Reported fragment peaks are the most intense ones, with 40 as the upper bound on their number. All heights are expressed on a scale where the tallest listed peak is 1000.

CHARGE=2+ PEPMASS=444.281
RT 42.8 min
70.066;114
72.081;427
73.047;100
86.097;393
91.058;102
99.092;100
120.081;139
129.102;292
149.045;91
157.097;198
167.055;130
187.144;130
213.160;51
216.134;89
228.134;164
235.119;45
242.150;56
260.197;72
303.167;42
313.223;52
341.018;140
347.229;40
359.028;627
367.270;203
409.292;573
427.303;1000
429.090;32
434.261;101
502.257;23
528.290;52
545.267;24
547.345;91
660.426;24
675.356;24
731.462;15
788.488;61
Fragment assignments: y2 +KI (260.197), y3 +S (347.229), y4 +S (434.261), y5 +I (547.345), y6 +I (660.426), y7 +A (731.462), y8 +G (788.488), b2 +VG (157.097), b3 +A (228.134), a2 (129.102), internal-GAI (242.150), internal-SSK (303.167), imm(V) (72.081), imm(L/I) (86.097)
Possible sequences: {"VGAIISSKI": "near certain"}
Modified residues: none
Elemental formula: C40H74N10O12
Explained intensity: 34%
Bonds covered: 7 of 8
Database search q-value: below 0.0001
Protein's organism: Mus musculus
Measured neutral mass: 886.547 Da

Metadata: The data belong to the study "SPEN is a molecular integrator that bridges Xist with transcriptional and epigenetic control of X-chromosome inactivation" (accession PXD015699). The sample comes from Mus musculus. Sample conditions: material: nuclear extract; extract: GFP-trap immunoprecipitate. Proteolytic enzyme: trypsin. Acquisition: HCD on Q Exactive HF-X.